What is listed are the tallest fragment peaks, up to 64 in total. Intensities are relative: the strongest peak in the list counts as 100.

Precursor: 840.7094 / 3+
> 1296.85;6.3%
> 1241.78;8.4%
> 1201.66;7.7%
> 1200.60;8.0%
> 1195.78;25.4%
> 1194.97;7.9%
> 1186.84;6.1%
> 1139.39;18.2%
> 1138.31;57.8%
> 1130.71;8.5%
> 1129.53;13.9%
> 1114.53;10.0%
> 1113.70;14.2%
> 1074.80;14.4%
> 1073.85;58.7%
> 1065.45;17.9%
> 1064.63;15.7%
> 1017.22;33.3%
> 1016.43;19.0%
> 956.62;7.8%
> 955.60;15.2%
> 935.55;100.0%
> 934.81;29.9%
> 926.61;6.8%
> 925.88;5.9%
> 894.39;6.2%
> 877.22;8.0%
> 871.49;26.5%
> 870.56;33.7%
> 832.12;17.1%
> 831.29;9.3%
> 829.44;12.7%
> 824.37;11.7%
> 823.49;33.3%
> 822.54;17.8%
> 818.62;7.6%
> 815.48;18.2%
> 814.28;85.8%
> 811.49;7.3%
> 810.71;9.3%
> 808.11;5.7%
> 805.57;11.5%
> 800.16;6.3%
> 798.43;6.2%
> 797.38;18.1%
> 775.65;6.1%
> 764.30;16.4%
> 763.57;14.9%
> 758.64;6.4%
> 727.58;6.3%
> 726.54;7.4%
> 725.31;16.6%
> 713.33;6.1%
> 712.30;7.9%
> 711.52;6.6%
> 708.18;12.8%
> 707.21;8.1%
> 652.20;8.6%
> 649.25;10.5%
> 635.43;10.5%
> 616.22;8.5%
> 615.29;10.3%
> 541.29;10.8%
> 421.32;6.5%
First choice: MNENYEITNDGAATYELSNDKK 0.90
PTMs: none
Molecular formula: C105H162N28O42S
Calculated monoisotopic mass: 2519.1122 Da
Precursor error: -2.3 ppm
Matched intensity: 37%
Cleavages seen: 10 of 21
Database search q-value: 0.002
Neutral mass: 2519.106 Da
Order taken from the database: N9-D10, G11-A13, T14-K22
Matched peaks: 649.25 -> y12^2+, 763.57 -> y14^2+, 814.28 -> y15^2+, 870.56 -> y16^2+, 934.81 -> y17^2+, 1016.43 -> y18^2+, 1073.85 -> y19^2+, 1138.31 -> y20^2+, 1194.97 -> y21^2+, 797.38 -> y21^3+, 652.20 -> b5, 894.39 -> b7, 712.30 -> b13^2+, 1064.63 -> y19-H2O^2+, 764.30 -> b6-NH3

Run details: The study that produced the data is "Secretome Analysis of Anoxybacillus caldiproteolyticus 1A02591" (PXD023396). Taxonomy: Thermaerobacillus caldiproteolyticus. Secreted proteases of a thermophilic deep-sea hydrothermal vent bacterium were surveyed to understand its role in organic nitrogen degradation. The strain was grown in casein medium and the culture supernatant proteome was analysed in a single run. Experimental condition: strain: 1A02591; material: culture supernatant (secretome); medium: casein medium (0.3% casein, 0.2% yeast extract, artificial seawater, pH 7.5); time: 12 h growth at 55°C; extract: TCA/acetone precipitated proteins, trypsin digest; genome: JAEILW000000000. The digest was prepared with trypsin. The spectra come from LTQ Orbitrap Elite, and fragmentation was by CID. Fragment tolerance: 0.5 m/z.